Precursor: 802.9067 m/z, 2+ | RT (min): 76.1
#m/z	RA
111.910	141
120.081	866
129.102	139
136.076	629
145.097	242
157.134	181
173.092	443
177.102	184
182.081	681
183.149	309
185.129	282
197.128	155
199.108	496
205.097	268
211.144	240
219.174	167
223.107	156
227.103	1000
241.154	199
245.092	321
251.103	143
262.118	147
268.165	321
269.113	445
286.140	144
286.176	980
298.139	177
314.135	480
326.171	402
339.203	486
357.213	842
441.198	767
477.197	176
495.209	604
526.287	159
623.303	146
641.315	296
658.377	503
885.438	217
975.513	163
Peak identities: {"y1": 182.081, "y2": 269.113, "y4": 495.209, "b2": 173.092, "b3": 286.176, "b4": 357.213, "y2-H2O": 251.103, "y4-H2O": 477.197, "b3-H2O": 268.165, "b4-H2O": 339.203, "a2": 145.097, "int. AI-CO": 157.134, "int. LP-CO": 183.149, "int. AI": 185.129, "int. PE-CO": 199.108, "int. LP": 211.144, "int. PE": 227.103, "int. SPE": 314.135, "int. PLD": 326.171, "int. PLDD": 441.198, "int. PLDDLS": 641.315, "Imm-Y": 136.076}
Putative peptide: TAIALPLDDLSPESY (90%)
Mods: none
Formula: C72H113N15O26
From protein: Uncharacterized protein (Synpcc7942_1914, Q31LX5)
Stretches of unproven order: T1-A2, L5-S11, P12-E13

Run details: The biological material was derived from Synechococcus elongatus PCC 7942 = FACHB-805. Sample details: strain: PCC 7942; material: isolated thylakoid membranes; genotype: wild type; medium: BG11; treatment: growth light (40 µmol photons m-2 s-1); time: 14 days. Proteins were proteolysed with trypsin. Instrument = Q Exactive.